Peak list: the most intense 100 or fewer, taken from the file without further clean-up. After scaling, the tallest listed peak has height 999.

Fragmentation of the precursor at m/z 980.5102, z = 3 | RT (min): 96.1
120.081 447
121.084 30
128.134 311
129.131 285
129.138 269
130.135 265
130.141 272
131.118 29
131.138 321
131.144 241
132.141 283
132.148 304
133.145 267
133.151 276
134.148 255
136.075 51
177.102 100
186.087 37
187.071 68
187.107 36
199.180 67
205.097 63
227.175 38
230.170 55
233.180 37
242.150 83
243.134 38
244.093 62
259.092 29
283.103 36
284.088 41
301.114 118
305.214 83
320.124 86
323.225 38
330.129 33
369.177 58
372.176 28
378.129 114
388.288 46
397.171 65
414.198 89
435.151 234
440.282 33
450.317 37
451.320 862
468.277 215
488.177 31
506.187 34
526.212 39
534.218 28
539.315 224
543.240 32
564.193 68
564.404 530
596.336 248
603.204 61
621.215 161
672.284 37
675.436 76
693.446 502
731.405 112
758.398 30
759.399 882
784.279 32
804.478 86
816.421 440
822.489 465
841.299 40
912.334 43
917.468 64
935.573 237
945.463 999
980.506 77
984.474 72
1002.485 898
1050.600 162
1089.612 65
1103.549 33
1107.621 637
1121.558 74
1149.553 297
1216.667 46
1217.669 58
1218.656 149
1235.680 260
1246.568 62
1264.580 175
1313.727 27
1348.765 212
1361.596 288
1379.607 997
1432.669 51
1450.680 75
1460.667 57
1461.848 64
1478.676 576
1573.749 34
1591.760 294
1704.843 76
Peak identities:
| m/z | ion |
|---|---|
| 120.081 | Imm-F |
| 121.084 | Imm-F M+1 |
| 128.134 | tag reporter |
| 129.131 | tag reporter |
| 129.138 | tag reporter |
| 130.135 | tag reporter |
| 130.141 | tag reporter |
| 131.138 | tag reporter |
| 131.144 | tag reporter |
| 132.141 | tag reporter |
| 132.148 | tag reporter |
| 133.145 | tag reporter |
| 133.151 | tag reporter |
| 134.148 | tag reporter |
| 136.075 | Imm-Y |
| 177.102 | internal GF-28 |
| 186.087 | internal QG |
| 187.071 | internal GE |
| 199.180 | internal II-28 |
| 205.097 | internal GF |
| 227.175 | internal II |
| 242.150 | internal IQ |
| 243.134 | internal LE |
| 244.093 | internal GEG |
| 259.092 | internal EE |
| 301.114 | internal QGD |
| 305.214 | tag ion |
| 320.124 | internal GFD |
| 330.129 | internal DDV |
| 372.176 | internal LEE |
| 378.129 | internal FDD |
| 414.198 | internal IQGD |
| 435.151 | internal GFDD |
| 440.282 | a1 |
| 451.320 | y1 |
| 468.277 | b1 |
| 539.315 | b2 |
| 564.404 | y2 |
| 596.336 | b3 |
| 675.436 | y3-18 |
| 693.446 | y3 |
| 731.405 | a4 |
| 759.399 | b4 |
| 804.478 | y4-18 |
| 816.421 | b5 |
| 822.489 | y4 |
| 917.468 | a6 |
| 935.573 | y5 |
| 945.463 | b6 |
| 980.506 | p^3 |
| 984.474 | b7-18 |
| 1002.485 | b7 |
| 1050.600 | y6 |
| 1089.612 | y7-18 |
| 1107.621 | y7 |
| 1121.558 | a8 |
| 1149.553 | b8 |
| 1217.669 | y8-18 |
| 1218.656 | y8-17 |
| 1235.680 | y8 |
| 1246.568 | b9-18 |
| 1264.580 | b9 |
| 1348.765 | y9 |
| 1361.596 | b10-18 |
| 1379.607 | b10 |
| 1450.680 | a11 |
| 1460.667 | b11-18 |
| 1461.848 | y10 |
| 1478.676 | b11 |
| 1573.749 | b12-18 |
| 1591.760 | b12 |
| 1704.843 | b13 |
Putative IDs:
1) (+304.21)-YAGYGEGFDDVIIQGDLEELK(+304.21) [99%]
Modified residues: a TMTpro tag on the N-terminus and a TMTpro tag on K21 | Formula: C121[13C]14H205N25[15N]4O43 | Calculated mass: 2938.5097 Da | Mass error: -0.3 ppm | Protein: Apoptosis-inducing factor 3 (Aifm3, D3ZF03) | Residues: 523-543 | Neutral mass: 2938.509 Da | Residues the ladder does not order: none

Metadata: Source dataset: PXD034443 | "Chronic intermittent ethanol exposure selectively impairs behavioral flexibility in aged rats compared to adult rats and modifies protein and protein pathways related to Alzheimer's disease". Sample source (organism): Rattus norvegicus. The sample: material: hippocampus; time: aged (70 weeks old at start); tmt mix: ethanol gavage and water gavage rats; fraction: 16. Digested with trypsin. These spectra were measured on Q Exactive HF.